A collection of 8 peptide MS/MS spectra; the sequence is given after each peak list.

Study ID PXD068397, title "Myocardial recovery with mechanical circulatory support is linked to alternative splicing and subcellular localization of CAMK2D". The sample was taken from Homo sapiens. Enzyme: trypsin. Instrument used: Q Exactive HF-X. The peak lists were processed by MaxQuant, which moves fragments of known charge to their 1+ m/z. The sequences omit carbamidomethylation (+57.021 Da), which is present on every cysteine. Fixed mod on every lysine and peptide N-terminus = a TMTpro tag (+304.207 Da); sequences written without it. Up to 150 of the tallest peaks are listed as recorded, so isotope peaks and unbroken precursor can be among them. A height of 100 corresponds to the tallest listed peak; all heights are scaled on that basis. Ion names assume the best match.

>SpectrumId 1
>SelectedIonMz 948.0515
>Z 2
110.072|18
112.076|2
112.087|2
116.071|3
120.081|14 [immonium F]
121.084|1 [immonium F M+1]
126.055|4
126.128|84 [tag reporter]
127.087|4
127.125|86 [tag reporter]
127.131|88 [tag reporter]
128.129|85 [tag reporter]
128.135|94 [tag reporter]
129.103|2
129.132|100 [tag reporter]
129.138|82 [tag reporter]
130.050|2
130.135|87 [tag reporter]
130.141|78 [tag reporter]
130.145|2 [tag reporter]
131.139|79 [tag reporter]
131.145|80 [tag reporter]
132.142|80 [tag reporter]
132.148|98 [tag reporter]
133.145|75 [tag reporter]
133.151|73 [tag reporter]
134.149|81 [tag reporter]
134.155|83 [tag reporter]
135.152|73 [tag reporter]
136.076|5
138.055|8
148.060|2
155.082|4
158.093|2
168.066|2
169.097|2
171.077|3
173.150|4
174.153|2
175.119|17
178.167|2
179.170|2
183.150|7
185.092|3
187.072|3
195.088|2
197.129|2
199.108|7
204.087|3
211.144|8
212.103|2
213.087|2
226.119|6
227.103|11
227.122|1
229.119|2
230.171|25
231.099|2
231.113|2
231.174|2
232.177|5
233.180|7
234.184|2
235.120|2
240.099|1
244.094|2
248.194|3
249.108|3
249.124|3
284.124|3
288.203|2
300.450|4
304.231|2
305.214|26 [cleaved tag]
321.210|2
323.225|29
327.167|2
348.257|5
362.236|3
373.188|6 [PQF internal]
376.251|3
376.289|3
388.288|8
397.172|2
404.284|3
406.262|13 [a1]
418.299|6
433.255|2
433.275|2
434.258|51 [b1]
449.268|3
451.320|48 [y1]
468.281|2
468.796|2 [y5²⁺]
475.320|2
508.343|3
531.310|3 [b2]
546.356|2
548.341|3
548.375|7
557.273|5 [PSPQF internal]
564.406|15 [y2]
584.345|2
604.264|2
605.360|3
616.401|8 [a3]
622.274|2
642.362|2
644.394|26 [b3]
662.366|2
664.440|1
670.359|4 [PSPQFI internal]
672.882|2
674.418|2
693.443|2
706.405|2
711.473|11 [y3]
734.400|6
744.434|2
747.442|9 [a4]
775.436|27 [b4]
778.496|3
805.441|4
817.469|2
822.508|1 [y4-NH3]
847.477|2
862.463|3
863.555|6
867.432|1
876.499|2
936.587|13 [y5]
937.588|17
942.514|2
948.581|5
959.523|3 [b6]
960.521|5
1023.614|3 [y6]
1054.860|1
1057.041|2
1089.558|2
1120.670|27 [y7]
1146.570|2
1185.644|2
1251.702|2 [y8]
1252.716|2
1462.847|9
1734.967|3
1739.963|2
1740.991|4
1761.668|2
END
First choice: EPLMPSPQFIK
Match confidence: 99%
Competing matches: none
Bond coverage: 9 of 10; Species: Homo sapiens

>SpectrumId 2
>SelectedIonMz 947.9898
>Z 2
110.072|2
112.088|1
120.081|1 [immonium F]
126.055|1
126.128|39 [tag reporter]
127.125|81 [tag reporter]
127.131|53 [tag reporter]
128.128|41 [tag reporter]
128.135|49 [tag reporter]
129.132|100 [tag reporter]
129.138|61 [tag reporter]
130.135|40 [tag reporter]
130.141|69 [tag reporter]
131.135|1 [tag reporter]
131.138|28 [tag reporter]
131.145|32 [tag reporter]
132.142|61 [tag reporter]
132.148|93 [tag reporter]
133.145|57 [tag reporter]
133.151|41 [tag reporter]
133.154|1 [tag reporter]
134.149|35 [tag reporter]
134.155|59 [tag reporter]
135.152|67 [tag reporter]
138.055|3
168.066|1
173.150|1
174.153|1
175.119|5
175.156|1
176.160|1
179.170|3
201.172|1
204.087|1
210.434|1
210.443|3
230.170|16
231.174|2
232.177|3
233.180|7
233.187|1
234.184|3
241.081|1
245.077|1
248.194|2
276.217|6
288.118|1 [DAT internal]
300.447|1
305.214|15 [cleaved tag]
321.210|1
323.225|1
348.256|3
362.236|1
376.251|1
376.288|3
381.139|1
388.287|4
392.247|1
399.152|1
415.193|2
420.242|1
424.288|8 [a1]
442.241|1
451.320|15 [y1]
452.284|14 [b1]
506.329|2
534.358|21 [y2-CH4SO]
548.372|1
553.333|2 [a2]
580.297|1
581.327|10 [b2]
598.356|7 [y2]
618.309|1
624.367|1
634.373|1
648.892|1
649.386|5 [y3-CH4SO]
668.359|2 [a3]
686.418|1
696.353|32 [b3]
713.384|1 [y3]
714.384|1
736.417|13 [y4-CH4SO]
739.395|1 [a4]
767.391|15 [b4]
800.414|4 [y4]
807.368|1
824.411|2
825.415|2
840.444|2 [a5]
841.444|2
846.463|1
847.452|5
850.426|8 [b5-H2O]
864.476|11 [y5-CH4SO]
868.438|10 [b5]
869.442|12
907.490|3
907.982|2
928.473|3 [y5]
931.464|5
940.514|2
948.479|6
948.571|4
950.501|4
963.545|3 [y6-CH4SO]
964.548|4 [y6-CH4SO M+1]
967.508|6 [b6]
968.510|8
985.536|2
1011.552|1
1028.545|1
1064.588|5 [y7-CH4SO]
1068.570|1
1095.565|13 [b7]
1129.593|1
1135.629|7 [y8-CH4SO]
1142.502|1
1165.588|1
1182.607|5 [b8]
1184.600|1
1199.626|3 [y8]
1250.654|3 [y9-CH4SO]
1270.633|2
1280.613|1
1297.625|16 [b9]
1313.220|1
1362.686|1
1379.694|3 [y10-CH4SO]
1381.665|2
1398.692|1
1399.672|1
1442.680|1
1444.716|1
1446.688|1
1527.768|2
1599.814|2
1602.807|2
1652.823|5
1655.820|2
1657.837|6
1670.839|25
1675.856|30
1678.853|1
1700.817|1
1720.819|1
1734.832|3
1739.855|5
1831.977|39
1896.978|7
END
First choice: FEDATVQSDM[+15.9949]K
Match confidence: 99%
Competing matches: none
Bond coverage: 10 of 10; Species: Homo sapiens

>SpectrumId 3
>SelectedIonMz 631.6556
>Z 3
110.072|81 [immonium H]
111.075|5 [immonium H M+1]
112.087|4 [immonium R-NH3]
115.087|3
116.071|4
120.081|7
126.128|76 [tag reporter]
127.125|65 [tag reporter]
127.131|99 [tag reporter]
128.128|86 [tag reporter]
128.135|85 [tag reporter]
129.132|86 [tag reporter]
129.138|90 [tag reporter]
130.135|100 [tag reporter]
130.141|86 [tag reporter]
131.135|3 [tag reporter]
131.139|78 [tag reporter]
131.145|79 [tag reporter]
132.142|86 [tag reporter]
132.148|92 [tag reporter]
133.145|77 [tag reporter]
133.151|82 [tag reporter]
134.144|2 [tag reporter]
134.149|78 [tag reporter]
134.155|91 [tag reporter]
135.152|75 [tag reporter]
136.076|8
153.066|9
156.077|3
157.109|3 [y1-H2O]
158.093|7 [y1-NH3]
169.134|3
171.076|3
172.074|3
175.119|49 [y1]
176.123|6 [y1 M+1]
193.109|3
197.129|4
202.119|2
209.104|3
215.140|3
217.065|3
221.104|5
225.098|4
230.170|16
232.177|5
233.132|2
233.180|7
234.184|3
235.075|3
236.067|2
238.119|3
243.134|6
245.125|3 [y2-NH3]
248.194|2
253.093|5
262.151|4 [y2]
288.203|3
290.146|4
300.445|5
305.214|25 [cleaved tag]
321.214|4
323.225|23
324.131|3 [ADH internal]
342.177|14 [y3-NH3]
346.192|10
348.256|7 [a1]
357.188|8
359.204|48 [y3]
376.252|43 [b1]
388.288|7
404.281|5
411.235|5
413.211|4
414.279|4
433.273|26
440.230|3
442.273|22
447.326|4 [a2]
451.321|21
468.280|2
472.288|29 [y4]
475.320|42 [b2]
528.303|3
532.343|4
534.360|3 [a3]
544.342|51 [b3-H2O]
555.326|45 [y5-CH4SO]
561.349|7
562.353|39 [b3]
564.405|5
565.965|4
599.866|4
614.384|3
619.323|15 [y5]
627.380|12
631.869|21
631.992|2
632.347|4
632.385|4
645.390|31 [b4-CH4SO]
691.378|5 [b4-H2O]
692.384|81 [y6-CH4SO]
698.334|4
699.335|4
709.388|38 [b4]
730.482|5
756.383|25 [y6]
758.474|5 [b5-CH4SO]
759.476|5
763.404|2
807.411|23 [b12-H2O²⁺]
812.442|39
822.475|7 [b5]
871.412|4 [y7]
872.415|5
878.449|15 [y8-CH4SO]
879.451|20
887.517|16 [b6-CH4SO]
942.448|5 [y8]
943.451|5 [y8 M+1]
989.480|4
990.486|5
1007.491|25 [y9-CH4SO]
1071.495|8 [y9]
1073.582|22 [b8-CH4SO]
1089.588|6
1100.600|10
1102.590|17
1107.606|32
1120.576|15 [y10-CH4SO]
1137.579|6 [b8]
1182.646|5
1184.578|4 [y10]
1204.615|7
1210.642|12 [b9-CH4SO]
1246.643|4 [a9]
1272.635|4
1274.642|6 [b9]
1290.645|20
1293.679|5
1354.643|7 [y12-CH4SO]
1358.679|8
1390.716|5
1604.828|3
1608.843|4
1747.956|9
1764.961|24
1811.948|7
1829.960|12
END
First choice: AVSM[+15.9949]LEADHM[+15.9949]LPSR
Match confidence: 99%
Competing matches: none
Bond coverage: 13 of 13; Species: Homo sapiens

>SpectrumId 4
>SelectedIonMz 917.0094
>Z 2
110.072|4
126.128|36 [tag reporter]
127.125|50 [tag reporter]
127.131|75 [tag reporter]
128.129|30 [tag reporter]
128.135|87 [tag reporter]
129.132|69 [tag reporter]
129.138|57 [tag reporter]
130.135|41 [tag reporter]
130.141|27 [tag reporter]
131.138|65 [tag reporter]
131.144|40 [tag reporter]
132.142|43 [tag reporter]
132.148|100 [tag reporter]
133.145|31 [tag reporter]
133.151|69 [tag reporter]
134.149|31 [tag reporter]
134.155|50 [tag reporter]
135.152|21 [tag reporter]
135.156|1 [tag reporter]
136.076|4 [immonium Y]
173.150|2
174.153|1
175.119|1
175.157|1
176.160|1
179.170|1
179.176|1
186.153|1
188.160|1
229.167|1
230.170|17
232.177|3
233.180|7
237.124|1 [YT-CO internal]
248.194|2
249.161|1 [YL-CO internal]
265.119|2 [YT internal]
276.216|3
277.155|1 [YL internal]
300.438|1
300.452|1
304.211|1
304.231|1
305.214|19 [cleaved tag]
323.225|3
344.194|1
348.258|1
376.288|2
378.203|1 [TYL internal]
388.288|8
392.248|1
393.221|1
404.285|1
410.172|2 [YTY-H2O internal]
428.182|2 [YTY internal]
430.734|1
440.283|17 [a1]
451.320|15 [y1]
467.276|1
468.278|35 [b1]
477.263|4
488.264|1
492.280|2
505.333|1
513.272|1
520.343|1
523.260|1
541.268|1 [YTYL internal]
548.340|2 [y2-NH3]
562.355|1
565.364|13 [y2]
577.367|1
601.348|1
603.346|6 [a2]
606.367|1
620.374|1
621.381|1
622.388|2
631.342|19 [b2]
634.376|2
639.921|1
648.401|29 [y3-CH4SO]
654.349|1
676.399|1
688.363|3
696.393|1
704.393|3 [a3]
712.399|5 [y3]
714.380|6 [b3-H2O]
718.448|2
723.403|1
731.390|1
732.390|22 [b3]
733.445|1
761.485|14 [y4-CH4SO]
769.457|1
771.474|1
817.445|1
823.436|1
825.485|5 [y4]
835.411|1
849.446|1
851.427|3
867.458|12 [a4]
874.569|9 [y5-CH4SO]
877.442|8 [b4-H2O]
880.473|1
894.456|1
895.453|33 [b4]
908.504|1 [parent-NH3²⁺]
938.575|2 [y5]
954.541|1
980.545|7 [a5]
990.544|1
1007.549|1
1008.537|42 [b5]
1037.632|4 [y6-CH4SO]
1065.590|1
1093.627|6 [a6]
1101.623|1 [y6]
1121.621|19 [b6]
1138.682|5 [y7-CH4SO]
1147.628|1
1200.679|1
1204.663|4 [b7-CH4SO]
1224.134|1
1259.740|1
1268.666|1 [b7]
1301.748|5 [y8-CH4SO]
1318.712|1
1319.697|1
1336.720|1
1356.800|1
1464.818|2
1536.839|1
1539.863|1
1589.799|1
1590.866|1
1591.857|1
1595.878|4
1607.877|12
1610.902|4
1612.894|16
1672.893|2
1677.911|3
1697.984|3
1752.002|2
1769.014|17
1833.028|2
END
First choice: YYTYLIM[+15.9949]NK
Match confidence: 99%
Competing matches: none
Bond coverage: 8 of 8; Species: Homo sapiens

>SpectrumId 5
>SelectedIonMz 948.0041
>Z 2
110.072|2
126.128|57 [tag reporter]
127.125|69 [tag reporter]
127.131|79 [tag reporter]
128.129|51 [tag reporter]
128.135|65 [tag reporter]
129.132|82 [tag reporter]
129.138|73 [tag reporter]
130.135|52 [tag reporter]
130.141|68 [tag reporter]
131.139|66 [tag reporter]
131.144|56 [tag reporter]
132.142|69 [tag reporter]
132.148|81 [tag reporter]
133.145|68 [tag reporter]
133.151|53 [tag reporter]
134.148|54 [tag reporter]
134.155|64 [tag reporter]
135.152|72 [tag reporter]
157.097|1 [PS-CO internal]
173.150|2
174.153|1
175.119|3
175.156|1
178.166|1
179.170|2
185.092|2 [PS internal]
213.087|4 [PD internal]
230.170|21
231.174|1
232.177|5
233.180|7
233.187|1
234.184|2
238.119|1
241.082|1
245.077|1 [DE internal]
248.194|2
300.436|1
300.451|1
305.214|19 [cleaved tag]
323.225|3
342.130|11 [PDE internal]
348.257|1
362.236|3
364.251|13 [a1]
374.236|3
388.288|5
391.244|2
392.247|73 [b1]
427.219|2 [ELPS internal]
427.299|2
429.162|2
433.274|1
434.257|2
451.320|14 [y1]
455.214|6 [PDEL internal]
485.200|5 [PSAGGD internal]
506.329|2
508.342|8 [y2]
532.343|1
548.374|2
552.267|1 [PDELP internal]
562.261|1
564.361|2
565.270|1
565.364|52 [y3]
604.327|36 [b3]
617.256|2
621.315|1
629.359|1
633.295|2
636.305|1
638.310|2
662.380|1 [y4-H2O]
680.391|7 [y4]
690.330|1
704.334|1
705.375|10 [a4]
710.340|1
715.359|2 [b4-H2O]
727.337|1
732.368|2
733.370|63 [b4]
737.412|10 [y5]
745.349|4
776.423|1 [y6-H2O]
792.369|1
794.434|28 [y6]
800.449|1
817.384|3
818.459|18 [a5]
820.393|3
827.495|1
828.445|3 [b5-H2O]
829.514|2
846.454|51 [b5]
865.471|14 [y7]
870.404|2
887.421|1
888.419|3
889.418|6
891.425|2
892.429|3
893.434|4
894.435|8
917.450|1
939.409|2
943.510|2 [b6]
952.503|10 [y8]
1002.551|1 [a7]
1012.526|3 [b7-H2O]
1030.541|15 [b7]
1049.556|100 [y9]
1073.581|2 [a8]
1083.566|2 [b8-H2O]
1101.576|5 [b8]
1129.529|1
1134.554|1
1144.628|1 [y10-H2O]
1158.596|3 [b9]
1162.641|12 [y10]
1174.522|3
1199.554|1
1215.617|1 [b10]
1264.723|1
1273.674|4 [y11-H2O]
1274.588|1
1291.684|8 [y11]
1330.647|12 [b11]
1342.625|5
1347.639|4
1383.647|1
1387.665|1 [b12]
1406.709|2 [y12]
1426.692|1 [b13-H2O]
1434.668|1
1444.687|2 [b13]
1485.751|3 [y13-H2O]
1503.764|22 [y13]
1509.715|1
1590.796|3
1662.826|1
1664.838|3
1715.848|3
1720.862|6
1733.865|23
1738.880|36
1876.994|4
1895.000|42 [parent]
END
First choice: SPDELPSAGGDGGK
Match confidence: 99%
Competing matches: none
Bond coverage: 13 of 13; Species: Homo sapiens

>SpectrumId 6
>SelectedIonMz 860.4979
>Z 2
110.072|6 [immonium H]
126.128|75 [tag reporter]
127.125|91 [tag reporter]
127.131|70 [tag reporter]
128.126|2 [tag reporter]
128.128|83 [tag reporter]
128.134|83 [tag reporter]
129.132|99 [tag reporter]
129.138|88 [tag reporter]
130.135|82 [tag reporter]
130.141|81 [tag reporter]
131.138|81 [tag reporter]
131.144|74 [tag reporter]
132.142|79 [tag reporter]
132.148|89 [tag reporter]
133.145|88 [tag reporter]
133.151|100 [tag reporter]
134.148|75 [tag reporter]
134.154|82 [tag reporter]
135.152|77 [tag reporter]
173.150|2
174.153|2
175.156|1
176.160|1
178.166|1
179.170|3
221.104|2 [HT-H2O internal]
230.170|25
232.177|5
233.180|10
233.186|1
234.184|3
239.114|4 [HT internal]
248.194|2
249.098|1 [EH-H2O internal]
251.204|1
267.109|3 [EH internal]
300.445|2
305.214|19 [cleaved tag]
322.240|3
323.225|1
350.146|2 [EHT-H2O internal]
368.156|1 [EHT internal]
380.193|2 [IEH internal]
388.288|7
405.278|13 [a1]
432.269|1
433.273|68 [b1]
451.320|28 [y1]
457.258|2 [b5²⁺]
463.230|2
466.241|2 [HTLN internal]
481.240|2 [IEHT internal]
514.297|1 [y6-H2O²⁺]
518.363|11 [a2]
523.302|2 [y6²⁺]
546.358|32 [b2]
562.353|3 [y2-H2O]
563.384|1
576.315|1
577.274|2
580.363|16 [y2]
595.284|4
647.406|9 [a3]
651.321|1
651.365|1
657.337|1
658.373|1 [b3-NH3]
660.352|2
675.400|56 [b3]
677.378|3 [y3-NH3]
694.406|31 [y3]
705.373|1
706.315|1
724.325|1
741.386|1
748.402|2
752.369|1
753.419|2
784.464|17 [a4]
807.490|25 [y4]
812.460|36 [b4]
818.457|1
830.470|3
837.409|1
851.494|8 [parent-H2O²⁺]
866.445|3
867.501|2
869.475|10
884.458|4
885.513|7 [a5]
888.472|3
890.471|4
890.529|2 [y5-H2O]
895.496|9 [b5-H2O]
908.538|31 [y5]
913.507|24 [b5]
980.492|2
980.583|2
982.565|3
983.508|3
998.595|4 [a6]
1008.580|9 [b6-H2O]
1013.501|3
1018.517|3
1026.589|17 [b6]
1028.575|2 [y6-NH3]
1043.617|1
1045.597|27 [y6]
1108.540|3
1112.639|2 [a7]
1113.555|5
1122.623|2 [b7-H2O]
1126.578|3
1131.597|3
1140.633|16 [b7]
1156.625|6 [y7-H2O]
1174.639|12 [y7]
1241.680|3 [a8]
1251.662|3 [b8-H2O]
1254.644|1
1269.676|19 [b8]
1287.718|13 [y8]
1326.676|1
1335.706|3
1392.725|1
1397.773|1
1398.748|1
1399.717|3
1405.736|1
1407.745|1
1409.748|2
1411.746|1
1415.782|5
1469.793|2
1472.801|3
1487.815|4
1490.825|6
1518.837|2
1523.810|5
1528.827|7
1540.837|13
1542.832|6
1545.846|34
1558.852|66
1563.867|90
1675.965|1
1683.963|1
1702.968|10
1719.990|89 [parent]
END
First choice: QIEHTLNEK
Match confidence: 99%
Competing matches: none
Bond coverage: 8 of 8

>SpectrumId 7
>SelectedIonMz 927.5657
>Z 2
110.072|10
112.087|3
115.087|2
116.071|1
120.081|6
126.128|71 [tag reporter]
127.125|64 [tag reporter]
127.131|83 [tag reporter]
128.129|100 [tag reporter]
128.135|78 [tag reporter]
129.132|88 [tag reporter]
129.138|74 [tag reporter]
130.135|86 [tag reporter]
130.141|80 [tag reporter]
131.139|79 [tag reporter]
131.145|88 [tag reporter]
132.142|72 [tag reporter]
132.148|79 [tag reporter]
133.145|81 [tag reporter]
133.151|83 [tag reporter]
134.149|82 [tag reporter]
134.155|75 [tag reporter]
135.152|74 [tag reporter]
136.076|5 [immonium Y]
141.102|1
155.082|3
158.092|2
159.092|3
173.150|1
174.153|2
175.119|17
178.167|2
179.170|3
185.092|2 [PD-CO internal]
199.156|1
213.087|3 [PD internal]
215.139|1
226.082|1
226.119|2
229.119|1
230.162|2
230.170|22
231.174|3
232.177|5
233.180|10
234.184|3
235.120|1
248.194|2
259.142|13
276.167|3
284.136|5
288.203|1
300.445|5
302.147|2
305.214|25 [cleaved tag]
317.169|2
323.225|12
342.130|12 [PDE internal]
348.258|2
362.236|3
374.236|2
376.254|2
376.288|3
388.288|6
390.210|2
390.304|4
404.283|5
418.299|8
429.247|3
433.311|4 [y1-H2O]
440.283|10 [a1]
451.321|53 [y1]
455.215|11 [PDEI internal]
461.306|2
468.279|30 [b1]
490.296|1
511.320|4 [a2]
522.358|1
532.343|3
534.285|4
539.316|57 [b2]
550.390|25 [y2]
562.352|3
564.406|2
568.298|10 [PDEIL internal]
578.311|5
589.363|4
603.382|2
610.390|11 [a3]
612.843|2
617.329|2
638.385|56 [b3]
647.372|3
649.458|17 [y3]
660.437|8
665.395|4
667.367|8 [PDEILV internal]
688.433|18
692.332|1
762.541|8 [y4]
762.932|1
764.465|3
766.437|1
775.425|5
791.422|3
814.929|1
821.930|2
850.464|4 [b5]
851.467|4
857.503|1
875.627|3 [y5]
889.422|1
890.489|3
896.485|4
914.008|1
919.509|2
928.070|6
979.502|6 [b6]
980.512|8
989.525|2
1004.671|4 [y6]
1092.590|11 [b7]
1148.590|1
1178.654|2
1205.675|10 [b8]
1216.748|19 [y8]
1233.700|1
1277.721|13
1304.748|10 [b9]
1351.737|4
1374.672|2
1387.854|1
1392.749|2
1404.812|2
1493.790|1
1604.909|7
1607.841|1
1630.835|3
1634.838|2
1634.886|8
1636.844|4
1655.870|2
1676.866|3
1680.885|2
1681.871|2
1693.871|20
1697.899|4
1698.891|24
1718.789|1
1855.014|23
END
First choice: YAVPDEILVVK
Match confidence: 99%
Competing matches: none
Bond coverage: 9 of 10; Species: Homo sapiens

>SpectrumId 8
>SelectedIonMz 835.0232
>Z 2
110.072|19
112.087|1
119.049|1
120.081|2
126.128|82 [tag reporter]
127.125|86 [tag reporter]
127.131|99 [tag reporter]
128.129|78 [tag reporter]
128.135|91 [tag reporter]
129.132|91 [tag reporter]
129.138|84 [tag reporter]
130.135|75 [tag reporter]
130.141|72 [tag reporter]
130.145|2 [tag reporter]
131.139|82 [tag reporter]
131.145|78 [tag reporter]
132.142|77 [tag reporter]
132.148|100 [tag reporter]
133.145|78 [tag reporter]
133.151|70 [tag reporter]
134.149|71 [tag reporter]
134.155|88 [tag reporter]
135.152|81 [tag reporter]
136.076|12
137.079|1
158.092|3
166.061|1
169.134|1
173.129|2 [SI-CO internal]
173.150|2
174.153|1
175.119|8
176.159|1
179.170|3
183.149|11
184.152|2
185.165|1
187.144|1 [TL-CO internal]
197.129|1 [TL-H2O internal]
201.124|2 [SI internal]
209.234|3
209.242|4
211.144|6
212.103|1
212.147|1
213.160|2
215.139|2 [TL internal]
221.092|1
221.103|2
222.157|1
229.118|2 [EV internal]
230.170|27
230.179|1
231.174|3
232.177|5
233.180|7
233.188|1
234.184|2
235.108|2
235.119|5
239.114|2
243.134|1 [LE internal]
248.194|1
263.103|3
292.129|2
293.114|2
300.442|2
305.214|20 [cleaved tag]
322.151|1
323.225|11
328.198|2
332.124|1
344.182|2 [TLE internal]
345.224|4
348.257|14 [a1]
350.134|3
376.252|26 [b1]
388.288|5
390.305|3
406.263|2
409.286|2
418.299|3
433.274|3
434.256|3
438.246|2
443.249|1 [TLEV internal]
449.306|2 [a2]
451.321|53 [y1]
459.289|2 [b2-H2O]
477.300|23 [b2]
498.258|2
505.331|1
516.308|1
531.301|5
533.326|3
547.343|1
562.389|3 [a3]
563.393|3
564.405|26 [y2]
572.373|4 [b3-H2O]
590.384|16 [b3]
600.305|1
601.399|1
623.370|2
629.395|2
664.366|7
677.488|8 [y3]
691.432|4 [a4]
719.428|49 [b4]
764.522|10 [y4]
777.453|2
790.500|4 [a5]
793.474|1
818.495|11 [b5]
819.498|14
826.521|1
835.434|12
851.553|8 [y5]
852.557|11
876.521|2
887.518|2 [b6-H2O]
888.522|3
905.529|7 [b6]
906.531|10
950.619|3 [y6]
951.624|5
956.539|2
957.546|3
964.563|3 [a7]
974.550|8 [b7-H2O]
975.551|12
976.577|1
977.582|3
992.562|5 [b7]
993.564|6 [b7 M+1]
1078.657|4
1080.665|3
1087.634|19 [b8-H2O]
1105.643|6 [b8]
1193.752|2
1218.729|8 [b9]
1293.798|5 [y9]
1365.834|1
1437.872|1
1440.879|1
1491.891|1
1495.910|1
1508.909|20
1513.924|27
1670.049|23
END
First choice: ATLEVSSIIK
Match confidence: 99%
Competing matches: none
Bond coverage: 9 of 9; Species: Homo sapiens